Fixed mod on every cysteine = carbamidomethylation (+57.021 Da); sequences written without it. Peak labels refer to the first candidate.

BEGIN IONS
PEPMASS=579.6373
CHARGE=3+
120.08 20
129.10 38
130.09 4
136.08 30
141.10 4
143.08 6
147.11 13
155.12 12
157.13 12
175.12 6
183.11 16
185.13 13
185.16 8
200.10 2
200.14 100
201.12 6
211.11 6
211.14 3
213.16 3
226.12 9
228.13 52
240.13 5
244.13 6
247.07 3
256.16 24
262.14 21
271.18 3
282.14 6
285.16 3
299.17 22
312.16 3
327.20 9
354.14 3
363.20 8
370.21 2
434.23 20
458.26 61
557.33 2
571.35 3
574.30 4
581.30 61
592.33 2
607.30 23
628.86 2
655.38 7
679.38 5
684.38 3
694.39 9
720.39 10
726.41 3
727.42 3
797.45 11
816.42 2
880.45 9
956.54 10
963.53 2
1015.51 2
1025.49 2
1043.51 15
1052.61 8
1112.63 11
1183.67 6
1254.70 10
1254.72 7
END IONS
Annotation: 175.12 = y(1) | 363.20 = y(3) | 434.23 = y(4) | 581.30 = y(5) | 694.39 = y(6) | 213.16 = b(2) | 679.38 = b(6) | 880.45 = b(8) | 1043.51 = b(9) | 1025.49 = b(9)-18 | 185.16 = a(2) | 1015.51 = a(9) | 354.14 = internal TDH | 120.08 = immonium F | 136.08 = immonium Y
Proposed peptide: VLTDHISNYLFASTR
Certainty: confident
Precursor mass error: +0.4 ppm
Share of listed intensity explained: 25%
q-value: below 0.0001
Precursor neutral mass: 1735.890 Da
Order taken from the database: V1-L2, T3-I6, S7-N8, S13-T14

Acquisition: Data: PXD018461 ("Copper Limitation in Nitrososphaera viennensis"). This one is from Nitrososphaera viennensis EN76. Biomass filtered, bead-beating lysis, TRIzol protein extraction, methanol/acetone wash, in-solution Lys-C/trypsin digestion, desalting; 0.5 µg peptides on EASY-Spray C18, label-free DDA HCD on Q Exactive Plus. Sample details: strain: EN76; material: cells; treatment: copper limitation (TETA chelator); time: 13 days; extract: TRIzol protein extract. For digestion, trypsin was used. The instrument in this experiment was Q Exactive Plus. Fragment m/z values are singly charged equivalents where a charge could be assigned, and as recorded otherwise.